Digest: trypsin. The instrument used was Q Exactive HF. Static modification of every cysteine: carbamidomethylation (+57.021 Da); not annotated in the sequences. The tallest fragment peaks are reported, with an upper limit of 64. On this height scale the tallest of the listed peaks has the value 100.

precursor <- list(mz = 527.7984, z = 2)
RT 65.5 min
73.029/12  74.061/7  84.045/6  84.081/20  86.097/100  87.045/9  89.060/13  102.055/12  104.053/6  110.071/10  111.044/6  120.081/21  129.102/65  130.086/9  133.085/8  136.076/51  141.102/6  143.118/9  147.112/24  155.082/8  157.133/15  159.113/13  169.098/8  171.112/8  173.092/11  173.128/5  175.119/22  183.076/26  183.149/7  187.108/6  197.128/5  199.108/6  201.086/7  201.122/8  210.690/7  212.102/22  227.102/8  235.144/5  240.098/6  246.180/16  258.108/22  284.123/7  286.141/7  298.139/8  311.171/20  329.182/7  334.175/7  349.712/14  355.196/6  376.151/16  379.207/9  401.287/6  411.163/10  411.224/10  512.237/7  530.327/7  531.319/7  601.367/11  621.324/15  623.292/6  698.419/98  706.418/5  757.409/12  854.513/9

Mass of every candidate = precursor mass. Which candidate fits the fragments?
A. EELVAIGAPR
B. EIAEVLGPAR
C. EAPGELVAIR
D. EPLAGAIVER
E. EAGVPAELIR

Answer: E

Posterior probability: 99%
Explained peaks: [(84.045, "immonium E-H2O"), (86.097, "immonium L/I"), (102.055, "a1"), (173.092, "a2"), (175.119, "y1"), (183.076, "b2-H2O"), (201.086, "b2"), (240.098, "b3-H2O"), (258.108, "b3"), (298.139, "internal PAE"), (349.712, "y6^2+"), (401.287, "y3"), (411.224, "internal PAEL"), (530.327, "y4"), (601.367, "y5"), (698.419, "y6"), (854.513, "y8")]